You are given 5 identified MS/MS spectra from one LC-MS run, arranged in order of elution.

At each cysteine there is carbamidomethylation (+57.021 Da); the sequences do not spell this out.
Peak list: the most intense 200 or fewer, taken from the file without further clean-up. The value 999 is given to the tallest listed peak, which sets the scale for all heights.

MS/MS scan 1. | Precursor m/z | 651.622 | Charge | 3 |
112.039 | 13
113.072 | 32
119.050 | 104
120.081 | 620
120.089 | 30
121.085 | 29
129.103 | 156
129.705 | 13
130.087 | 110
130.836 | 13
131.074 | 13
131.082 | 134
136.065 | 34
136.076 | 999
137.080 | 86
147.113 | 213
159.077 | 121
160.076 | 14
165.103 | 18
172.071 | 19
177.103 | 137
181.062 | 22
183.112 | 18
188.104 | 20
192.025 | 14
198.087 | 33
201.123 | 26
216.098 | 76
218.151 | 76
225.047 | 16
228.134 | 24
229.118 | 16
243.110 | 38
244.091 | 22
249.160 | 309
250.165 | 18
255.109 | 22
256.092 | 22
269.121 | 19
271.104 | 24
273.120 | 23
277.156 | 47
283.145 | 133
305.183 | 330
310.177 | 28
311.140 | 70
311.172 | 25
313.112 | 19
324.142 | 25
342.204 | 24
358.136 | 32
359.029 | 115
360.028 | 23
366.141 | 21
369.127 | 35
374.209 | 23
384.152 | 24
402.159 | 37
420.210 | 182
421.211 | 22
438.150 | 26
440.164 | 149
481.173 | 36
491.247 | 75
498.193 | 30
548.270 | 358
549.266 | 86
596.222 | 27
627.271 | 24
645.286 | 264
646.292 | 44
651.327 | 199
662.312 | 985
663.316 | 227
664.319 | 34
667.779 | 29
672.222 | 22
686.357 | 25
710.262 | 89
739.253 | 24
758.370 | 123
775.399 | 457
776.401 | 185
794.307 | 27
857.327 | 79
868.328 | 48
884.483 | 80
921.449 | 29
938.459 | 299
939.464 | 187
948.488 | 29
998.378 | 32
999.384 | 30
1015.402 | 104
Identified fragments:
- 147.113: y_1
- 218.151: y_2
- 305.183: y_3
- 420.210: y_4
- 491.247: y_5
- 548.270: y_6
- 662.312: y_7
- 775.399: y_8
- 938.459: y_9
- 201.123: b_2
- 129.103: y_1-H2O
- 130.087: y_1-NH3
- 645.286: y_7-NH3
- 758.370: y_8-NH3
- 183.112: b_2-H2O
- 794.307: b_7-NH3
- 131.082: int(TG-CO)
- 159.077: int(TG)
- 172.071: int(NG)
- 228.134: int(LN)
- 243.110: int(NGA)
- 244.091: int(GAD)
- 249.160: int(YL-CO)
- 277.156: int(YL)
- 283.145: int(FY-CO)
- 311.140: int(FY)
- 358.136: int(NGAD)
- 120.081: imm F
- 136.076: imm Y
- 121.085: imm F M+1
- 137.080: imm Y M+1
- 250.165: int(YL-CO) M+1
- 421.211: y_4 M+1
- 646.292: y_7-NH3 M+1
- 663.316: y_7 M+1
- 664.319: y_7 M+2
- 776.401: y_8 M+1
- 939.464: y_9 M+1
Candidates:
#1 ISFSCN(deam)TGFYLNGADSAK | probable, 85%
Modifications: deamidation on N6 | Backbone bonds with an ion: 10 of 17 | Protein match: Beta-2-glycoprotein 1 (APOH, P02749)

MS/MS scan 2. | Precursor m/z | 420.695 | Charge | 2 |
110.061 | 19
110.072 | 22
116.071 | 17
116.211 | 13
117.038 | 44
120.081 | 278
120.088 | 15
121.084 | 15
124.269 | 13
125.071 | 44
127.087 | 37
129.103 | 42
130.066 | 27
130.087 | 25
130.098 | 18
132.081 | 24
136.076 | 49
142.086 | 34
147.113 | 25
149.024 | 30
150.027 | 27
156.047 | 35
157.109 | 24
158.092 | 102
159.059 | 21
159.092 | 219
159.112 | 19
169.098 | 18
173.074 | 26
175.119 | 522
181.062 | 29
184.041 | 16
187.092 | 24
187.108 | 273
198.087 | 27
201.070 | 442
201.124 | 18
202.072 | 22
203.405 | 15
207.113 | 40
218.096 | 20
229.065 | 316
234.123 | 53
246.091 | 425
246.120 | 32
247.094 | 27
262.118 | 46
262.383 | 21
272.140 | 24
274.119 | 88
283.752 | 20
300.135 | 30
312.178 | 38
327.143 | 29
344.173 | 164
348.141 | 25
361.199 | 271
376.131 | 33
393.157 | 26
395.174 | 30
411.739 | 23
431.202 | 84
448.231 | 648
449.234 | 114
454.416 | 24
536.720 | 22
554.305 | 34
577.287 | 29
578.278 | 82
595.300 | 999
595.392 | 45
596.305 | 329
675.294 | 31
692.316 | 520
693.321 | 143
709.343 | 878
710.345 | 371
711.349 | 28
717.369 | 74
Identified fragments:
- 175.119: y_1
- 361.199: y_2
- 448.231: y_3
- 595.300: y_4
- 709.343: y_5
- 246.091: b_2
- 393.157: b_3
- 157.109: y_1-H2O
- 158.092: y_1-NH3
- 344.173: y_2-NH3
- 431.202: y_3-NH3
- 577.287: y_4-H2O
- 578.278: y_4-NH3
- 692.316: y_5-NH3
- 229.065: b_2-NH3
- 376.131: b_3-NH3
- 218.096: a_2
- 234.123: int(NF-CO)
- 262.118: int(NF)
- 274.119: int(SW)
- 120.081: imm F
- 159.092: imm W
- 121.084: imm F M+1
- 247.094: b_2 M+1
- 449.234: y_3 M+1
- 596.305: y_4 M+1
- 693.321: y_5-NH3 M+1
- 710.345: y_5 M+1
- 711.349: y_5 M+2
Candidates:
#1 MNFSWR | secure, 99%
Modifications: none | Backbone bonds with an ion: 5 of 5 | Protein match: RNA-binding protein FUS (FUS, P35637)

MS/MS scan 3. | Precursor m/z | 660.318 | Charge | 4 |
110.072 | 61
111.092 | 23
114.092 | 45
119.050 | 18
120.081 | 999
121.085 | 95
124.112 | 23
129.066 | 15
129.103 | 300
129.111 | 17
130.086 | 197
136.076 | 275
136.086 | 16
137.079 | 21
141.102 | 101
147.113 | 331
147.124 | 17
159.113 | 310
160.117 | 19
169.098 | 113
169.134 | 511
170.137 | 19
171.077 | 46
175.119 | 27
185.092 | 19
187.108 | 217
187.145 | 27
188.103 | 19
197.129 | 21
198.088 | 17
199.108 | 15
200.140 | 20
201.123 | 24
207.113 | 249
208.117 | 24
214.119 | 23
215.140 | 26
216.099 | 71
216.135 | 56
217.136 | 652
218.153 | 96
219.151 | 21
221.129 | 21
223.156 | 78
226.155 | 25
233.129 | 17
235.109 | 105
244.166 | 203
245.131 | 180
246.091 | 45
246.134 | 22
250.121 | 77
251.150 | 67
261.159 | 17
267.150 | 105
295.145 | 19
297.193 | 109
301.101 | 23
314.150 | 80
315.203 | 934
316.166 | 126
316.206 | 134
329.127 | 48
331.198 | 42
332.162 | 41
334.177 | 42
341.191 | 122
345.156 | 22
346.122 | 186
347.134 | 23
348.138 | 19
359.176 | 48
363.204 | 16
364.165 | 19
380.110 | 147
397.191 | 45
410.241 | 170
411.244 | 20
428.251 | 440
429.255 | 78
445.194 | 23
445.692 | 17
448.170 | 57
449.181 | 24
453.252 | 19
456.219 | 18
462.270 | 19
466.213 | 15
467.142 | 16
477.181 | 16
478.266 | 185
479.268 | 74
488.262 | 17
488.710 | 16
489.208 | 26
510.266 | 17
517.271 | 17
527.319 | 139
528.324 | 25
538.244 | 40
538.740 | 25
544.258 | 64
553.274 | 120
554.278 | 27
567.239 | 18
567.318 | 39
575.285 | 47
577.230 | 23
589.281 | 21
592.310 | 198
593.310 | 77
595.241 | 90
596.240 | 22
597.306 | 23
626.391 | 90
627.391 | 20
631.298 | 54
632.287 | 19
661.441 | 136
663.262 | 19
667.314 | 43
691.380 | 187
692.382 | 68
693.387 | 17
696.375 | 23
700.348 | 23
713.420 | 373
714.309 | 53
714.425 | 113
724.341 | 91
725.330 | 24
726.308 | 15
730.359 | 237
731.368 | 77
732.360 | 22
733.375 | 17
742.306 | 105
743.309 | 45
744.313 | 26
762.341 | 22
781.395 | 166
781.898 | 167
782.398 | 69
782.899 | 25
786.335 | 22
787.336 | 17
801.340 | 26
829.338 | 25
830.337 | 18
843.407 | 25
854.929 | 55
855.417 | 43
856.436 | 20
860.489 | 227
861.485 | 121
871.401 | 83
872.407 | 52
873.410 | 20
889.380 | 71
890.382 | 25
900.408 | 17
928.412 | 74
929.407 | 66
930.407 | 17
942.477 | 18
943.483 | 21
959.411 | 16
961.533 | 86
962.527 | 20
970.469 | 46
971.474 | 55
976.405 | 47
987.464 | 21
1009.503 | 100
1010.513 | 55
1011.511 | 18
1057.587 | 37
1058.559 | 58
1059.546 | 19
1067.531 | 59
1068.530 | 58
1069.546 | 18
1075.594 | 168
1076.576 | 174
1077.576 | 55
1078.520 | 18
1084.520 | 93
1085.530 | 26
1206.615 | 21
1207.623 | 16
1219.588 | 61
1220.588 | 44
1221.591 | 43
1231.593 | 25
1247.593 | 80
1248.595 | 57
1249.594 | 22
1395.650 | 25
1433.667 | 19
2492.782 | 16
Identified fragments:
- 147.113: y_1
- 218.153: y_2
- 315.203: y_3
- 478.266: y_4
- 592.310: y_5
- 691.380: y_6
- 1009.503: y_9
- 781.395: y_14²⁺
- 854.929: y_15²⁺
- 631.298: b_10²⁺
- 129.103: y_1-H2O
- 130.086: y_1-NH3
- 200.140: y_2-H2O
- 201.123: y_2-NH3
- 297.193: y_3-H2O
- 575.285: y_5-NH3
- 700.348: b_11-H2O²⁺
- 314.150: int(FPS-H2O)
- 332.162: int(FPS)
- 341.191: int(PSR)
- 456.219: int(SRPD)
- 488.262: int(FPSR)
- 553.274: int(PSRPD)
- 667.314: int(PSRPDN)
- 120.081: imm F
- 136.076: imm Y
- 121.085: imm F M+1
- 137.079: imm Y M+1
- 316.206: y_3 M+1
- 479.268: y_4 M+1
- 554.278: int(PSRPD) M+1
- 593.310: y_5 M+1
- 692.382: y_6 M+1
- 693.387: y_6 M+2
- 781.898: y_14²⁺ M+1
- 782.398: y_14²⁺ M+2
- 782.899: y_14²⁺ M+3
- 1010.513: y_9 M+1
- 1011.511: y_9 M+2
Candidates:
#1 CREVKCPFPSRPDNGFVNYPAK | probable, 90%
Modifications: only the fixed ones | Backbone bonds with an ion: 10 of 21 | Protein match: Beta-2-glycoprotein 1 (APOH, P02749)

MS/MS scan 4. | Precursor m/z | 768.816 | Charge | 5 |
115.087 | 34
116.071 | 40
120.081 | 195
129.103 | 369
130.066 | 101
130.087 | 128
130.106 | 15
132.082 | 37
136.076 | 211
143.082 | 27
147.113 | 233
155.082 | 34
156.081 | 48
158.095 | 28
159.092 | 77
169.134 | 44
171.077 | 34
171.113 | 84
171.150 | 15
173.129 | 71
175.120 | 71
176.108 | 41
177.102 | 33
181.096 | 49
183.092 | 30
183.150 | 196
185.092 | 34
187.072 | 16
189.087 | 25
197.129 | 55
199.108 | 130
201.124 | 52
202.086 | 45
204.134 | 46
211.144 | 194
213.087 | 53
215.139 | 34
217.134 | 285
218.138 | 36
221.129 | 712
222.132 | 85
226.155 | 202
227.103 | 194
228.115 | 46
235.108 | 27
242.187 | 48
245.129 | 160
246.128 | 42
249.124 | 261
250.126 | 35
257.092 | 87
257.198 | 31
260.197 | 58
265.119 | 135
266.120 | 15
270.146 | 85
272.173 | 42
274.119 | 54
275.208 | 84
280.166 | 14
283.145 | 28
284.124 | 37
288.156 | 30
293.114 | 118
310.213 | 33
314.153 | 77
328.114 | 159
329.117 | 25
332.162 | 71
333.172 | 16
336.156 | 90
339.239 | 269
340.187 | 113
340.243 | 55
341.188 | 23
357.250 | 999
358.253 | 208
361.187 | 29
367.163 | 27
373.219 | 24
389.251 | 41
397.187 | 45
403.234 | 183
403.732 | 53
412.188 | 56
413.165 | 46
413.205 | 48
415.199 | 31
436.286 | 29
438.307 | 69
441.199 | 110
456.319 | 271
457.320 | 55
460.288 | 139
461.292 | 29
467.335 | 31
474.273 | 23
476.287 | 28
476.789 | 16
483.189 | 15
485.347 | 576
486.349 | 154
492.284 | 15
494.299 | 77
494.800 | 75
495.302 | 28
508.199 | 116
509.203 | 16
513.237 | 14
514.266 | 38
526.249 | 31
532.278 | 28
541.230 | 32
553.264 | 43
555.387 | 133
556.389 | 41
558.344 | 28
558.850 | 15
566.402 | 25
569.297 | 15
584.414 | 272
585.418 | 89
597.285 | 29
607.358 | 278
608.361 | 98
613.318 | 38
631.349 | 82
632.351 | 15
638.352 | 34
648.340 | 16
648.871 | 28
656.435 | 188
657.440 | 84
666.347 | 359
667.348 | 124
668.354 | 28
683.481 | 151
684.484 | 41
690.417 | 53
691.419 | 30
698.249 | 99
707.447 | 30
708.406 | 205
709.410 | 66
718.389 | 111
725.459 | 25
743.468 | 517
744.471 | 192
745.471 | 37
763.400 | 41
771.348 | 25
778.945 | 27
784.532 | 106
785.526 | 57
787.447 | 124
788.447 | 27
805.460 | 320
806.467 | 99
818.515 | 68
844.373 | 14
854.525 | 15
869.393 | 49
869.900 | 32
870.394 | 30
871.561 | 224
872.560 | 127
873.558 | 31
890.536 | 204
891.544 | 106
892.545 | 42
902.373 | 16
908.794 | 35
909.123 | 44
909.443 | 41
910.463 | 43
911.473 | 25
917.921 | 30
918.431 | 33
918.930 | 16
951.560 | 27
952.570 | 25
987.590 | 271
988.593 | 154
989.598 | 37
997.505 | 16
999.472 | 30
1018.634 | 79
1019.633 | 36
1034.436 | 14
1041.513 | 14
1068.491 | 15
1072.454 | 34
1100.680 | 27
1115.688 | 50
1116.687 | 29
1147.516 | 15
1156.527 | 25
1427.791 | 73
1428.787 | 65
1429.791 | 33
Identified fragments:
- 147.113: y_1
- 260.197: y_2
- 357.250: y_3
- 456.319: y_4
- 555.387: y_5
- 656.435: y_6
- 743.468: y_7
- 890.536: y_8
- 987.590: y_9
- 494.299: y_9²⁺
- 1100.680: y_10
- 1427.791: y_13
- 129.103: y_1-H2O
- 130.087: y_1-NH3
- 242.187: y_2-H2O
- 339.239: y_3-H2O
- 438.307: y_4-H2O
- 725.459: y_7-H2O
- 270.146: int(STV-H2O)
- 288.156: int(STV)
- 310.213: int(VPL)
- 314.153: int(PFS-H2O)
- 328.114: int(PDD)
- 332.162: int(PFS)
- 336.156: int(FST)
- 441.199: int(PDDL)
- 532.278: int(PFSTV)
- 553.264: int(PKPDD)
- 631.349: int(PFSTVV)
- 666.347: int(PKPDDL)
- 120.081: imm F
- 130.106: y_1-H2O M+1
- 329.117: int(PDD) M+1
- 340.243: y_3-H2O M+1
- 358.253: y_3 M+1
- 457.320: y_4 M+1
- 494.800: y_9²⁺ M+1
- 495.302: y_9²⁺ M+2
- 556.389: y_5 M+1
- 632.351: int(PFSTVV) M+1
- 657.440: y_6 M+1
- 667.348: int(PKPDDL) M+1
- 668.354: int(PKPDDL) M+2
- 744.471: y_7 M+1
- 745.471: y_7 M+2
- 891.544: y_8 M+1
- 892.545: y_8 M+2
- 988.593: y_9 M+1
- 989.598: y_9 M+2
- 1428.787: y_13 M+1
- 1429.791: y_13 M+2
Candidates:
#1 (ac)-VLILFSSFLCHVAIAGRTCPKPDDLPFSTVVPLK | probable, 90%
Modifications: acetylation on the N-terminus | Backbone bonds with an ion: 11 of 33 | Protein match: Beta-2-glycoprotein 1 (APOH, P02749)

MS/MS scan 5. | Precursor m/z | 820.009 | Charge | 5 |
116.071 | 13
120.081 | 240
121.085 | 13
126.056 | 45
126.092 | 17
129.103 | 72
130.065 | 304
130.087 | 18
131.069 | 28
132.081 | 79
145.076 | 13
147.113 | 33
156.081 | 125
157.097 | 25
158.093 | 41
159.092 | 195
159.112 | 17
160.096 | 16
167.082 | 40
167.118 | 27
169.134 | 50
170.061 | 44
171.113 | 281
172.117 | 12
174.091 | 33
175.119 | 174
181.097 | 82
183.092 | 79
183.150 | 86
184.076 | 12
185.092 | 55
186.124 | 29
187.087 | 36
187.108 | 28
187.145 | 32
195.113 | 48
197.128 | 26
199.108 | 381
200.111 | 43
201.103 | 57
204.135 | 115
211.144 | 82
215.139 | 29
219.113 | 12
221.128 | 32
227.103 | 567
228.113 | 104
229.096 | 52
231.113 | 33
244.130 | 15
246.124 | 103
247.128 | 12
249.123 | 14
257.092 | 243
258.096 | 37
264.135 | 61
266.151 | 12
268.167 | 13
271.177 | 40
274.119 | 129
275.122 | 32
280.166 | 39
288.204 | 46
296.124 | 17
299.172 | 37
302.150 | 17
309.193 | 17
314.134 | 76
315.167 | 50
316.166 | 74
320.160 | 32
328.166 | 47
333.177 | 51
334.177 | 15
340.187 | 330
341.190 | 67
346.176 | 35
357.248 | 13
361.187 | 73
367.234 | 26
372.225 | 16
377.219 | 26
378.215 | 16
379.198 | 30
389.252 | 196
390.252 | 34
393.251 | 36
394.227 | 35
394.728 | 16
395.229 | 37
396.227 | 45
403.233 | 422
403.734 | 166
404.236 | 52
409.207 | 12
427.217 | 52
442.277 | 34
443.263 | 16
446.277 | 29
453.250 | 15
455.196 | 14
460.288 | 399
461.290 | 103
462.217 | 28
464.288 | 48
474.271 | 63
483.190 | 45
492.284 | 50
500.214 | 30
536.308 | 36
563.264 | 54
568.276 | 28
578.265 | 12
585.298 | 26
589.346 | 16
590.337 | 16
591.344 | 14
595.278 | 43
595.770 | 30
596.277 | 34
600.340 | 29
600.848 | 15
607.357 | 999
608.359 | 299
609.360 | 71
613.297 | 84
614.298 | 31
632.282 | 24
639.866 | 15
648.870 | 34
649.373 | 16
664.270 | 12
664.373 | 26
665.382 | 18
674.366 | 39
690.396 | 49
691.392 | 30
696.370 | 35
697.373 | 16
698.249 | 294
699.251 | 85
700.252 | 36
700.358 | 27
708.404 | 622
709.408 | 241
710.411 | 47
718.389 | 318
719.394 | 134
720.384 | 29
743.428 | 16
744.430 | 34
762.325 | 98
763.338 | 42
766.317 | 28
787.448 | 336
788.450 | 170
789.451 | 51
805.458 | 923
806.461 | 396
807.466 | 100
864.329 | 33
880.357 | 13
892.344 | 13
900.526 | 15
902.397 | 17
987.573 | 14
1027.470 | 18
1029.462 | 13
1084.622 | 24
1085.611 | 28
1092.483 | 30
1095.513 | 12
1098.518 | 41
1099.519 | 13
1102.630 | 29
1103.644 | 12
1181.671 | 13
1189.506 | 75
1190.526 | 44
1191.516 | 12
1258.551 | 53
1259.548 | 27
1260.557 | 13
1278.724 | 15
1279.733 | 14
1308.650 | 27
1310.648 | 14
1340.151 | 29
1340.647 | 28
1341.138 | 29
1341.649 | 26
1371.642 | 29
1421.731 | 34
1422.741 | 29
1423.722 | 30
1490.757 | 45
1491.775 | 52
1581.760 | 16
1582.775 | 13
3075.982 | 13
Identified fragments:
- 175.119: y_1
- 288.204: y_2
- 389.252: y_3
- 460.288: y_4
- 607.357: y_5
- 708.404: y_6
- 805.458: y_7
- 403.233: y_7²⁺
- 1102.630: y_10
- 600.340: y_11²⁺
- 648.870: y_12²⁺
- 158.093: y_1-NH3
- 271.177: y_2-NH3
- 372.225: y_3-NH3
- 186.124: y_3-H2O²⁺
- 442.277: y_4-H2O
- 443.263: y_4-NH3
- 589.346: y_5-H2O
- 690.396: y_6-H2O
- 787.448: y_7-H2O
- 394.227: y_7-H2O²⁺
- 900.526: y_8-H2O
- 987.573: y_9-H2O
- 1084.622: y_10-H2O
- 1181.671: y_11-H2O
- 1278.724: y_12-H2O
- 639.866: y_12-H2O²⁺
- 157.097: int(SP-CO)
- 167.082: int(SP-H2O)
- 167.118: int(PP-CO)
- 169.134: int(PV-CO)
- 171.113: int(PT-CO)
- 181.097: int(PT-H2O)
- 183.150: int(LP-CO)
- 185.092: int(SP)
- 187.145: int(TL-CO)
- 195.113: int(PP)
- 197.128: int(PV)
- 199.108: int(PT)
- 211.144: int(LP)
- 215.139: int(TL)
- 219.113: int(FA)
- 221.128: int(TF-CO)
- 227.103: int(PE)
- 231.113: int(TF-H2O)
- 246.124: int(WS-CO)
- 249.123: int(TF)
- 274.119: int(WS)
- 296.124: int(SPE-H2O)
- 302.150: int(TFA-H2O)
- 314.134: int(SPE)
- 315.167: int(EGK)
- 320.160: int(TFA)
- 328.166: int(PTF-H2O)
- 340.187: int(PEL)
- 346.176: int(PTF)
- 379.198: int(PPPS)
- 395.229: int(PPSI)
- 427.217: int(SPEL)
- 492.284: int(PPPSI)
- 500.214: int(WSPE)
- 536.308: int(PELPV)
- 120.081: imm F
- 159.092: imm W
- 121.085: imm F M+1
- 160.096: imm W M+1
- 172.117: int(PT-CO) M+1
- 200.111: int(PT) M+1
- 247.128: int(WS-CO) M+1
- 275.122: int(WS) M+1
- 341.190: int(PEL) M+1
- 390.252: y_3 M+1
- 394.728: y_7-H2O²⁺ M+1
- 403.734: y_7²⁺ M+1
- 404.236: y_7²⁺ M+2
- 461.290: y_4 M+1
- 608.359: y_5 M+1
- 609.360: y_5 M+2
- 649.373: y_12²⁺ M+1
- 709.408: y_6 M+1
- 710.411: y_6 M+2
- 788.450: y_7-H2O M+1
- 789.451: y_7-H2O M+2
- 806.461: y_7 M+1
- 807.466: y_7 M+2
- 1279.733: y_12-H2O M+1
Candidates:
#1 (carb)-GADSAKCTEEGKWSPELPVCAPIICPPPSIPTFATLR | probable, 90%
Modifications: carbamylation on the N-terminus | Backbone bonds with an ion: 10 of 36 | Protein match: Beta-2-glycoprotein 1 (APOH, P02749)

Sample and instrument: Sample organism: Homo sapiens. Tandem mass spectra were obtained by HCD.